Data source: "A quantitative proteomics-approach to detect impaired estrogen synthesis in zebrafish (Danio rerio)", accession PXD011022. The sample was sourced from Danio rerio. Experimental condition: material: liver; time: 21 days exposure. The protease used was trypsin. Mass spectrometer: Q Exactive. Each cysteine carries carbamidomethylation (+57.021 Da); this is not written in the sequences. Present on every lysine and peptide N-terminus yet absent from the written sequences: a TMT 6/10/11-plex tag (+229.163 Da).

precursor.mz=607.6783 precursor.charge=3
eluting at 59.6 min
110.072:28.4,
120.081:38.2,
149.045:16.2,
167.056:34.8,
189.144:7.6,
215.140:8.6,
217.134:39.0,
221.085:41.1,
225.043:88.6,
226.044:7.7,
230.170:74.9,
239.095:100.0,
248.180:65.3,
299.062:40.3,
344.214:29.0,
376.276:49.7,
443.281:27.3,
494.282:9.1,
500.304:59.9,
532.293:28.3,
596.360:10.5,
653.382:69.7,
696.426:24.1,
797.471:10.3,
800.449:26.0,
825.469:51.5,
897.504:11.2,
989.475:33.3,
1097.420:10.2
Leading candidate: NVGPVEVPFGGYK (confidence 99%)
Precursor error: -5.9 ppm
Share of listed intensity explained: 46%
Bonds covered: 10 of 12
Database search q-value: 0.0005
Measured neutral mass: 1820.013 Da
Peptide ends: one end was not made by the enzyme
Annotated peaks:
376.276	y1
596.360	y3
653.382	y4
800.449	y5
897.504	y6
344.214	b1
443.281	b2
500.304	b3
696.426	b5
825.469	b6
797.471	a6
120.081	Imm-F
230.170	whole tag